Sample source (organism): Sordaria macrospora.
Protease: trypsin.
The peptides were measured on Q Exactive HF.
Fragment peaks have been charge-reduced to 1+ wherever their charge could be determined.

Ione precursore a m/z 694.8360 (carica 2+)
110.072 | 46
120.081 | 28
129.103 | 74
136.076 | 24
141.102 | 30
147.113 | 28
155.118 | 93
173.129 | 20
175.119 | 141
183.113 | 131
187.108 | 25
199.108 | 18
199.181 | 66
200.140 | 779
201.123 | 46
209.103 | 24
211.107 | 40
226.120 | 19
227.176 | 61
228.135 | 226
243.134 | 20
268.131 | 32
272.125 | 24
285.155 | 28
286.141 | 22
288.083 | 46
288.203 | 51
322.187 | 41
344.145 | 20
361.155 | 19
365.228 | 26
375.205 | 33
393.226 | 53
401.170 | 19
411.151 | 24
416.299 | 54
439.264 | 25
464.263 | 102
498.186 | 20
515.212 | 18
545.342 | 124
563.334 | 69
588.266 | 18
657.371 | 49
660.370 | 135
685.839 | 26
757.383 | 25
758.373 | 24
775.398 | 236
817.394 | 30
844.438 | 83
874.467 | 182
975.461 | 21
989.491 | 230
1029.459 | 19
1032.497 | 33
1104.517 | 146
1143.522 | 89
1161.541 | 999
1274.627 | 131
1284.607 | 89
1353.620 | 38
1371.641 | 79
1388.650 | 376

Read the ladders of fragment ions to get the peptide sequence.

The precursor is at m/z 694.8360, its charge is 2+, and its neutral mass is 1387.657 Da.

y ions: C-terminus first, starting mass water plus a proton (19.018):
y1 175.119: +156.101 = R
y2 288.203: +113.084 = L/I
y3 416.299: +128.096 = K
y4 545.342: +129.043 = E
y5 660.370: +115.028 = D
y6 775.398: +115.028 = D
y7 874.467: +99.069 = V
y8 989.491: +115.024 = D
y9 1104.517: +115.026 = D
y10 1161.541: +57.024 = G
y11 1274.627: +113.086 = L/I
Step from the last y ion to MH+: 114.04 = N

Series: b; read from: N-terminus; start: a proton (1.007):
b2 228.135: +227.128 = maybe A + R, or L/I + N, or Q + V; order not shown
b3 285.155: +57.020 = G
b5 515.212: +230.057 = possibly D + D

This spectrum was matched to NLGDDVDDEKLR, which has a computed mass of 1387.658 Da. Note that the steps do not separate L from I.

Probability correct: 99%
Labelled peaks: y1 = 175.119; a2 = 200.140; b2-NH3 = 211.107; b2 = 228.135; b3-NH3 = 268.131; b3 = 285.155; internal LGD = 286.141; internal GDD = 288.083; y2 = 288.203; internal LGDD = 401.170; y3 = 416.299; b5-NH3 = 498.186; b5 = 515.212; y4 = 545.342; y5 = 660.370; p-H2O++ = 685.839; y6-H2O = 757.383; y6-NH3 = 758.373; y6 = 775.398; y7 = 874.467; y8 = 989.491; y9 = 1104.517; y10-H2O = 1143.522; y10 = 1161.541; y11 = 1274.627